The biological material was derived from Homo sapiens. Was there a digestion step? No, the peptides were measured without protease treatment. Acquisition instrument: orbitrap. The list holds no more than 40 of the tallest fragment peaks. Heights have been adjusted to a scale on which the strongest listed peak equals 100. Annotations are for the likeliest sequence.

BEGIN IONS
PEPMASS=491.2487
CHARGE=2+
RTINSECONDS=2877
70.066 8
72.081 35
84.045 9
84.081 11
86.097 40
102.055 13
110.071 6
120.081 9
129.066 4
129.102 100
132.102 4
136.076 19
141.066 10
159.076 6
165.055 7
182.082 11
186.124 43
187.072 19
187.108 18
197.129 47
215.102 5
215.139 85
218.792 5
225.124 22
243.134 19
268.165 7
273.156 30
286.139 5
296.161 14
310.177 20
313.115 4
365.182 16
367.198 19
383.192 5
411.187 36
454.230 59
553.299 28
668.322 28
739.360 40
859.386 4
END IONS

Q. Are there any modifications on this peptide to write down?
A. No, there is none to report.

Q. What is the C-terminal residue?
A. Y = tyrosine.

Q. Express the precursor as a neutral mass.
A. 980.483 Da, which is the difference m/z − 1.00728 multiplied by 2.

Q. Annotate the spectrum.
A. 72.08 = V immonium, 84.05 = E-H2O immonium, 84.08 = K-NH3 immonium, 86.10 = L/I immonium, 102.06 = a1, 136.08 = Y immonium, 159.08 = AD-CO internal, 182.08 = y1, 186.12 = GK internal, 187.07 = AD internal, 187.11 = VS internal, 215.10 = DV internal, 215.14 = a2, 225.12 = b2-H2O, 243.13 = b2, 273.16 = SGK internal, 286.14 = ADV internal, 296.16 = b3-H2O, 310.18 = y2, 367.20 = y3, 411.19 = b4-H2O, 454.23 = y4, 553.30 = y5, 668.32 = y6, 739.36 = y7

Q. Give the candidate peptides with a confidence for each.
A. {"ELADVSGKY": 0.99}